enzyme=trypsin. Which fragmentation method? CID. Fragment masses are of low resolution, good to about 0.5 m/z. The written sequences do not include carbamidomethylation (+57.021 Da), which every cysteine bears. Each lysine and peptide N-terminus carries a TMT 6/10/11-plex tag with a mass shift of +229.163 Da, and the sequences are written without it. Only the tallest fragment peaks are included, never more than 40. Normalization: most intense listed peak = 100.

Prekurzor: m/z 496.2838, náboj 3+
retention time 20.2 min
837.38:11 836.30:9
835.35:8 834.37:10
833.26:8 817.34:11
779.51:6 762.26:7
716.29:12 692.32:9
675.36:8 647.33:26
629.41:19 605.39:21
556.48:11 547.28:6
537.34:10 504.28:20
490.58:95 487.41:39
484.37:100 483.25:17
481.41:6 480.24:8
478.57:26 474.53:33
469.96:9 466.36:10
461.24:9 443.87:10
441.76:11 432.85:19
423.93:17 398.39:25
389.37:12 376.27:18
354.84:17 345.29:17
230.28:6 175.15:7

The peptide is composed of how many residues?
The peptide has 10 residues.

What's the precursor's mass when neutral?
1485.830 Da, i.e. (m/z − 1.00728) × 3.

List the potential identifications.
1. LGHGNSSTQK: 99%

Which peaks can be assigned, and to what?
| m/z | ion |
|---|---|
| 354.84 | b5^2 |
| 376.27 | y1 |
| 389.37 | b6-H2O^2 |
| 398.39 | b6^2 |
| 432.85 | b7-H2O^2 |
| 441.76 | b7^2 |
| 483.25 | b8-H2O^2 |
| 490.58 | precursor-H2O^3 |
| 504.28 | y2 |
| 537.34 | b3 |
| 547.28 | b9-H2O^2 |
| 556.48 | b9^2 |
| 605.39 | y3 |
| 675.36 | y4-NH3 |
| 692.32 | y4 |
| 779.51 | y5 |